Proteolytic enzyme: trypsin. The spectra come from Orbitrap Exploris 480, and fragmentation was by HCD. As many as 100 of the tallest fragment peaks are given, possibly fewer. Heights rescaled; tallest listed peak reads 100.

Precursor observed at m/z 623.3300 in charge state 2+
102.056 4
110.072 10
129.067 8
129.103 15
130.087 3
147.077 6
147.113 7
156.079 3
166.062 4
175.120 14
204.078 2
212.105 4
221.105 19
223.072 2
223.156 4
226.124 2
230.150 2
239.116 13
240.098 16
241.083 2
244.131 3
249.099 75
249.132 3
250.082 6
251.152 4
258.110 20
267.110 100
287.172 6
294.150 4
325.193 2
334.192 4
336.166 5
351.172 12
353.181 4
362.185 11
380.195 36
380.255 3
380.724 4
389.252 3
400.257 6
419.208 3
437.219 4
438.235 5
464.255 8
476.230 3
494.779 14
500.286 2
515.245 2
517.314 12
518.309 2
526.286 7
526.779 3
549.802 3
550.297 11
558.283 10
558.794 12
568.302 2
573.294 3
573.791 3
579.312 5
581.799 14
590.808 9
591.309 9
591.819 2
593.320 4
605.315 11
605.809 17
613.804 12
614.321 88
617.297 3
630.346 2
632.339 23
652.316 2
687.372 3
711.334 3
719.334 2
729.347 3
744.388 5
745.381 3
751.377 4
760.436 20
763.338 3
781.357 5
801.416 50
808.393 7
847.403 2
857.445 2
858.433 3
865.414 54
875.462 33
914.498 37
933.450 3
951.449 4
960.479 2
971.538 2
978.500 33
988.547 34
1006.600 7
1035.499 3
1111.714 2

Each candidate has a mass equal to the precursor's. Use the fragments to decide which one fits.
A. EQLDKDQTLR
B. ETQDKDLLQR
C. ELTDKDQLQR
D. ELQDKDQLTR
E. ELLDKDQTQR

Candidate A: EQLDKDQTLR.

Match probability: 99%
Peak labels:
- 614.321: b5
- 988.547: y8
- 875.462: y7
- 632.339: y5
- 258.110: b2
- 760.436: y6
- 240.098: b2-H2O
- 494.779: y8^2
- 175.120: y1
- 517.314: y4
- 550.297: y9-NH3^2
- 438.235: y7^2
- 102.056: a1
- 380.724: y6^2
- 353.181: b3-H2O
- 549.802: y9-H2O^2
- 711.334: b6-H2O
- 729.347: b6
- 389.252: y3
- 858.433: y7-NH3
- 500.286: y4-NH3
- 241.083: b2-NH3
- 857.445: y7-H2O
Apparently also in the isolation window: EHIGGGTELGM[Oxidation]K, charge 2, m/z 622.80; its peaks: y1 147.113, b2 267.110, y2 294.150, y3 351.172, b3 380.195, b4 437.219, y4 464.255, b8 781.357, y8 808.393, y9 865.414, y10 978.500